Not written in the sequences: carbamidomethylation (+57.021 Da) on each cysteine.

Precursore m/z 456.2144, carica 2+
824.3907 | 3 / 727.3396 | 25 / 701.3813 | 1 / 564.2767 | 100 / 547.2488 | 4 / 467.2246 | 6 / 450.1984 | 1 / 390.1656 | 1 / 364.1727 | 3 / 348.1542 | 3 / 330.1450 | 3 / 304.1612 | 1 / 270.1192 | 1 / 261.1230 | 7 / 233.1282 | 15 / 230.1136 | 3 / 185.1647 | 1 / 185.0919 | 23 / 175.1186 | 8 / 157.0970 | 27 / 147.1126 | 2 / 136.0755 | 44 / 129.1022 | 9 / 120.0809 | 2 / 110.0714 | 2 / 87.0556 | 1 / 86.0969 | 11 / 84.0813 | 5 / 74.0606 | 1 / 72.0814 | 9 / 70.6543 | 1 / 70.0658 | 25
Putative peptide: SPYPYER
Assignment confidence: 0.99
Also possible: none
Modified residues: none | Calculated mass: 910.4185 Da | Share of listed intensity explained: 86% | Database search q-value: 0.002 | Taxon: Flavobacterium johnsoniae | Cleavage: one end was not made by the enzyme | Order not shown by the fragments: none
Identified fragments: 70.0658 is imm(P); 136.0755 is imm(Y); 157.0970 is a2; 175.1186 is y1; 185.0919 is b2; 233.1282 is internal PY-CO; 261.1230 is internal PY; 304.1612 is y2; 330.1450 is b3-H2O; 348.1542 is b3; 364.1727 is y5++; 390.1656 is internal PYE; 450.1984 is y3-NH3; 467.2246 is y3; 547.2488 is y4-NH3; 564.2767 is y4; 727.3396 is y5; 824.3907 is y6

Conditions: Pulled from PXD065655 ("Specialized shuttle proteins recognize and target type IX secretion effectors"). Sample from Flavobacterium johnsoniae. Conditions of this sample: strain: CJ1827 (streptomycin-resistant derivative of ATCC 17061); material: cell lysate; medium: Casitone Yeast Extract (CYE); extract: anti-GFP co-immunoprecipitation after DSSO cross-linking. Enzymatic digestion was performed using trypsin. Mass spectrometer used: Q Exactive Plus. Fragment peaks have been charge-reduced to 1+ wherever their charge could be determined.